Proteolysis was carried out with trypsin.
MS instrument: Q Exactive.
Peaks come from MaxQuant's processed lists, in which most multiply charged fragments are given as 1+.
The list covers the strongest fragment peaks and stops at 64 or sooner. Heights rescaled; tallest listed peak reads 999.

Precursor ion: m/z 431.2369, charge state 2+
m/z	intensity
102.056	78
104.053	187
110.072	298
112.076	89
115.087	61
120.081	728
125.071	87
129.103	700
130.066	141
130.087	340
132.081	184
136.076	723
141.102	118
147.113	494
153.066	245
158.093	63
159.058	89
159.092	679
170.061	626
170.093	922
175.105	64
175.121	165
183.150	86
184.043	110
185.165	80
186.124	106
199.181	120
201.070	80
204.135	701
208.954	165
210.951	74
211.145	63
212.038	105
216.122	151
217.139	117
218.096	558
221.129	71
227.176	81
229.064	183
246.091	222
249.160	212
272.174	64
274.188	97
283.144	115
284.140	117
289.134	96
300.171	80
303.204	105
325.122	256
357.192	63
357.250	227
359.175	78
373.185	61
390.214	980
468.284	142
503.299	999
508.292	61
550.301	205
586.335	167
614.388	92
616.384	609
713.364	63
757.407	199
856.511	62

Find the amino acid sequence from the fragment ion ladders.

Given a precursor m/z of 431.2369 and a charge of 2+, the neutral mass equals 860.459 Da.

Start at 19.018 (water plus a proton) and follow the y series from the C-terminus:
y1 147.113: +128.095 = K
y2 204.135: +57.022 = G
y3 390.214: +186.079 = W
y4 503.299: +113.085 = L/I
y5 616.384: +113.085 = L/I
Subtract the last y ion from the whole peptide (MH+): 245.08 = a mass that would fit M + N

b series, read from the N-terminus, starting from a proton (1.007):
b2 246.091: +245.084 = a mass that would fit M + N
b3 359.175: +113.084 = L/I

So far the sequence reads <gap 245.084>LLWGK, with masses in place of the unread parts. I and L are not distinguished.

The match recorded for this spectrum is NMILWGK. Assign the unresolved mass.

- NM: calculated 245.083, observed 245.084
Total: 860.458 Da calculated, 860.459 Da from the precursor.

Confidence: confident
Fragment ions: 104.053 [Imm-M] | 129.103 [y(1)-H2O] | 130.087 [y(1)-NH3] | 147.113 [y(1)] | 159.092 [Imm-W] | 186.124 [y(2)-H2O] | 204.135 [y(2)] | 218.096 [a(2)] | 229.064 [b(2)-NH3] | 246.091 [b(2)] | 357.192 [int. LWG] | 359.175 [b(3)] | 373.185 [y(3)-NH3] | 390.214 [y(3)] | 503.299 [y(4)] | 616.384 [y(5)]